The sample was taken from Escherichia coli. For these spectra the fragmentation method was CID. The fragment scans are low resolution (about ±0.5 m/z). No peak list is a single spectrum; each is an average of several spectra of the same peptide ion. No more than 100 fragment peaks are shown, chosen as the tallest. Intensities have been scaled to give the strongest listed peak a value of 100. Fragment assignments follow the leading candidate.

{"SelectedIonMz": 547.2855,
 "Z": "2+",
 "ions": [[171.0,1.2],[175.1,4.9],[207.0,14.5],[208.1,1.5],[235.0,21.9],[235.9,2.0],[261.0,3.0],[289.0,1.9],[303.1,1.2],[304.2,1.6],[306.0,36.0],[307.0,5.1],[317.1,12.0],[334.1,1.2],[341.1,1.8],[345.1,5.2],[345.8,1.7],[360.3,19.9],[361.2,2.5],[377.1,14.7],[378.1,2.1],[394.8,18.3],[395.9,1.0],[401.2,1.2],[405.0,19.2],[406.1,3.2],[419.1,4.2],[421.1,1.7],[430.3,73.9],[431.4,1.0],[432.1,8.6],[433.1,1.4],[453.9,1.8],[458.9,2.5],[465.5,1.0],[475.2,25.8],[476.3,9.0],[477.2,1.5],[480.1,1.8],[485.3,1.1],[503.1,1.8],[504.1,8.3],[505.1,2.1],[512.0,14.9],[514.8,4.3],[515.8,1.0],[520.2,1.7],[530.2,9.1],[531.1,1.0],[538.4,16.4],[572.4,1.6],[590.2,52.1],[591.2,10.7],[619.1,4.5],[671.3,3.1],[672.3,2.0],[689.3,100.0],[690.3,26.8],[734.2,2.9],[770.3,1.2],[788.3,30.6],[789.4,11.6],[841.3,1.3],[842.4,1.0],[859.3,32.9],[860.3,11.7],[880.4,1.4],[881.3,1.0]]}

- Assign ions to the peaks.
  * 175.1 = y1 +R
* 360.3 = y3 +GK
* 475.2 = y4 +D
* 590.2 = y5 +D
* 689.3 = y6 +V
* 345.1 = y6^2+
* 788.3 = y7 +V
* 394.8 = y7^2+
* 859.3 = y8 +A
* 430.3 = y8^2+
* 512.0 = y9^2+ +Y
* 235.0 = b2 +AY
* 306.0 = b3 +A
* 405.0 = b4 +V
* 504.1 = b5 +V
* 619.1 = b6 +D
* 734.2 = b7 +D
* 671.3 = y6-H2O
* 207.0 = a2
* 377.1 = a4
* 538.4 = parent-H2O^2+
* 361.2 = y3 13C
* 406.1 = b4 13C
* 476.3 = y4 13C
* 505.1 = b5 13C
* 591.2 = y5 13C
* 690.3 = y6 13C
* 789.4 = y7 13C
* 860.3 = y8 13C

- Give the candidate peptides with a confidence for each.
  AYAVVDDGKR
Confidence: 99%

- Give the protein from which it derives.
  NADP-dependent malic enzyme (maeB, P76558), residues 239 to 248.

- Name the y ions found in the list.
  y1, y3, y4, y5, y6, y7, y8 and y9.

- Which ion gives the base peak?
  At m/z 689.3 the ion is y6, which denotes the last 6 residues (VDDGKR), charge 1+.